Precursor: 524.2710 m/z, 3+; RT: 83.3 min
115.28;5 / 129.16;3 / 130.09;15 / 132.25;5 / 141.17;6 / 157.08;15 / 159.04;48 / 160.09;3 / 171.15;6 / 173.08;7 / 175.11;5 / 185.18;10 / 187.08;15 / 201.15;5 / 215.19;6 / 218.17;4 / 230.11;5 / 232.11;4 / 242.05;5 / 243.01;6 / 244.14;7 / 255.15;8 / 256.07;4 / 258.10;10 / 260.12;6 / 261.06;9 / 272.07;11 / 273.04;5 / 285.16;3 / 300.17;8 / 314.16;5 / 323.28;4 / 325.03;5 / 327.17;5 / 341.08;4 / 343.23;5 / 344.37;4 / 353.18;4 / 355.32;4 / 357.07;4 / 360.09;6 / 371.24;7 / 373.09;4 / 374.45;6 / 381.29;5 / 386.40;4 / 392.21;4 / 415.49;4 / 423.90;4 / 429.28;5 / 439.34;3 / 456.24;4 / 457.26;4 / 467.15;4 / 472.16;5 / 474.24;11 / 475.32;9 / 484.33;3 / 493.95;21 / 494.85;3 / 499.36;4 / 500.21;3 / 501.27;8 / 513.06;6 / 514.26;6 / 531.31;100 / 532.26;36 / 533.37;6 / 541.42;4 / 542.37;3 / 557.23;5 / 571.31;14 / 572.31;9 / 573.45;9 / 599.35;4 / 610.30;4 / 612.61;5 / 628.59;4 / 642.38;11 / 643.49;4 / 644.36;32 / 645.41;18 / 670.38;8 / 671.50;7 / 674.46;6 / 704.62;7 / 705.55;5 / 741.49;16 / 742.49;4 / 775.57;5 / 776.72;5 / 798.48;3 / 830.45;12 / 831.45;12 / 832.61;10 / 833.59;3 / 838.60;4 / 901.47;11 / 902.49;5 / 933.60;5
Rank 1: ADIEAAVAWLGNQGR
Match probability: 99%
PTMs: none
Elemental formula: C68H107N21O22
Matched intensity: 43%
Precursor neutral mass: 1569.791 Da
Peak labels: 531.31 [y5] | 159.04 [Imm-W] | 532.26 [y5 isotope] | 644.36 [y6] | 645.41 [y6 isotope] | 741.49 [b8 or y14-18^2] | 157.08 [y1-18] | 187.08 [b2] | 571.31 [b6] | 830.45 [y7] | 474.24 [y4] | 901.47 [y8] | 300.17 [b3] | 175.11 [y1] | 902.49 [y8 isotope] | 429.28 [b4] | 232.11 [y2]

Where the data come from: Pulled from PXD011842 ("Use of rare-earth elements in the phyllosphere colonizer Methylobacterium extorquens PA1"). The analysed material came from Methylorubrum extorquens PA1. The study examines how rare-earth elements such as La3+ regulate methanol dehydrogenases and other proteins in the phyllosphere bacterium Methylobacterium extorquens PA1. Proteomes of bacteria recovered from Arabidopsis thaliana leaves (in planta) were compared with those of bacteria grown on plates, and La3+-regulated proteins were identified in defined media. Recorded for this sample: strain: PA1; material: bacterial cells. Protein digestion was performed with trypsin. Acquired on Orbitrap Fusion with HCD. Expect fragment mass errors of up to 0.5 m/z.